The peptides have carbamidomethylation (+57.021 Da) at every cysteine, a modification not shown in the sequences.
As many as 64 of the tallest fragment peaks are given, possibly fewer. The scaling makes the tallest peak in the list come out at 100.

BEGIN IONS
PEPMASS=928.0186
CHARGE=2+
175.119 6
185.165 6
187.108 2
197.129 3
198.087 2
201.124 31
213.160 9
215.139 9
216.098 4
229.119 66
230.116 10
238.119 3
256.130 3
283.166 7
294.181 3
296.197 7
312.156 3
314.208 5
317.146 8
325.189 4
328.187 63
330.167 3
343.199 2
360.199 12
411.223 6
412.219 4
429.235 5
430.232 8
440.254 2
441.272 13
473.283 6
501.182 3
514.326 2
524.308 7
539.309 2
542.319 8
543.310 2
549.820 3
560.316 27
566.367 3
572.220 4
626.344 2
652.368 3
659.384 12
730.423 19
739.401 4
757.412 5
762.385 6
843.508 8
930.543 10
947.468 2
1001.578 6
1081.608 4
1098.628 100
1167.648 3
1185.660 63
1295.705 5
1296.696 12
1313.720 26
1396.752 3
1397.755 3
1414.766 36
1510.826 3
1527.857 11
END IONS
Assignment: N(+0.98)IVLTQSPASLAVSLGQR
How sure: confident, 99%
Modified residues: deamidation on N1
Formula: C80H139N23O27
Matched intensity: 92%
Backbone bonds with an ion: 15 of 17
Order not fixed by the main ion series: N1-I2, G16-Q17
Labelled peaks: [(175.12, "y1"), (360.20, "y3"), (473.28, "y4"), (560.32, "y5"), (659.38, "y6"), (730.42, "y7"), (843.51, "y8"), (930.54, "y9"), (1001.58, "y10"), (1098.63, "y11"), (549.82, "y11²⁺"), (1185.66, "y12"), (1313.72, "y13"), (1414.77, "y14"), (1527.86, "y15"), (229.12, "b2"), (328.19, "b3"), (441.27, "b4"), (542.32, "b5"), (757.41, "b7"), (1081.61, "y11-NH3"), (1167.65, "y12-H2O"), (1296.70, "y13-NH3"), (1396.75, "y14-H2O"), (1510.83, "y15-NH3"), (524.31, "b5-H2O"), (652.37, "b6-H2O"), (739.40, "b7-H2O"), (201.12, "a2"), (514.33, "a5"), (185.17, "internal IV-CO"), (187.11, "internal VS"), (197.13, "internal LT-H2O"), (198.09, "internal QS-H2O"), (213.16, "internal IV"), (215.14, "internal LT"), (216.10, "internal QS"), (230.12, "internal TQ"), (238.12, "internal SPA-H2O"), (256.13, "internal SPA"), (296.20, "internal VLT-H2O"), (314.21, "internal VLT"), (317.15, "internal TQS"), (325.19, "internal LTQ-H2O"), (343.20, "internal LTQ"), (430.23, "internal LTQS"), (440.25, "internal PASLA"), (1397.76, "y14-H2O 13C")]

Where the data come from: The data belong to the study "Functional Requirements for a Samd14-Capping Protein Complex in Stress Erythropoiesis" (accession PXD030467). The data come from Q Exactive.